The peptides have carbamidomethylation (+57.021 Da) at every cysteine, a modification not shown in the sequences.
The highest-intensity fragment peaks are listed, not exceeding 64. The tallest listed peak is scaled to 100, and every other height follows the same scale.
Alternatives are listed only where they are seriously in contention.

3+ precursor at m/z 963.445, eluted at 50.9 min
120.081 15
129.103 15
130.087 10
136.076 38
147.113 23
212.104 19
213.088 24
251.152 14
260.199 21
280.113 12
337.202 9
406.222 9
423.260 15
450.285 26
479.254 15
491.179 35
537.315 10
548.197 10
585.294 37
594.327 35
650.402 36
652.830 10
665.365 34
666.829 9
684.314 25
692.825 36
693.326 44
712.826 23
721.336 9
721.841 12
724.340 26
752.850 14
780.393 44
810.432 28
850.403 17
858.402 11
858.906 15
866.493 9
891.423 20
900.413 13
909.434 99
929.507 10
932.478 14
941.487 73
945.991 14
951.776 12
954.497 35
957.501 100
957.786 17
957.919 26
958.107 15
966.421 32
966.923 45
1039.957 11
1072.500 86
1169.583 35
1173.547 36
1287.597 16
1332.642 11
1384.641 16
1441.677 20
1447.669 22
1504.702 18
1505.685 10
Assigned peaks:
957.501: b8
909.434: y8
1072.500: y9
966.923: y17²⁺ iso1
693.326: y12²⁺ iso1
780.393: y7
136.076: imm(Y)
585.294: b10²⁺
1173.547: y10
692.825: y12²⁺
650.402: b6
491.179: int PDYD
594.327: y5
1169.583: b10
665.365: y6
966.421: y17²⁺
810.432: b7
450.285: b4
724.340: b12²⁺
957.919: y17-NH3²⁺
684.314: y12-NH3²⁺
213.088: int PD
147.113: y1
712.826: y13-NH3²⁺
1447.669: b12
260.199: y2
1441.677: y13
891.423: y8-H2O
212.104: int PN
1504.702: b13
1287.597: y11
1384.641: y12
129.103: y1-H2O
120.081: imm(F)
423.260: y3
858.906: b15²⁺ iso1
479.254: b8²⁺
251.152: int HL
752.850: b13²⁺
900.413: b16-NH3²⁺
721.841: y13²⁺ iso1
858.402: b15²⁺
1332.642: b11
1039.957: y18²⁺
548.197: int PDYDG
537.315: b5
130.087: y1-NH3
929.507: a8
721.336: y13²⁺
666.829: b11²⁺
337.202: b3
Best match: KAHLSICFPDYDGPNTYEDAGNYIK, probability 0.99
PTMs: only the fixed ones
Molecular formula: C129H186N32O42S
Calculated monoisotopic mass: 2887.3123 Da
Source protein: Guanine nucleotide-binding protein G(t) subunit alpha-1 (GNAT1, P11488)
Location: 276-300
Neutral mass: 2887.313 Da
Residues the ladder does not order: K1-H3, P9-D10, G21-N22

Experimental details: Species of origin: Homo sapiens. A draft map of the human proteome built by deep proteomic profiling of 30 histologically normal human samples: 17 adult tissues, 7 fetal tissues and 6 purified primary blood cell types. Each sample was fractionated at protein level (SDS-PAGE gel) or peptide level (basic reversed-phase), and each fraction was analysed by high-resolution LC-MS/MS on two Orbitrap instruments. Experimental condition: clinical group: histologically normal; time: adult; material: retina; extract: SDS-PAGE gel protein fractionation; method: gel fractionation, LTQ Orbitrap Velos; fraction: 19. Digestion was done with trypsin. Fragmentation used: HCD.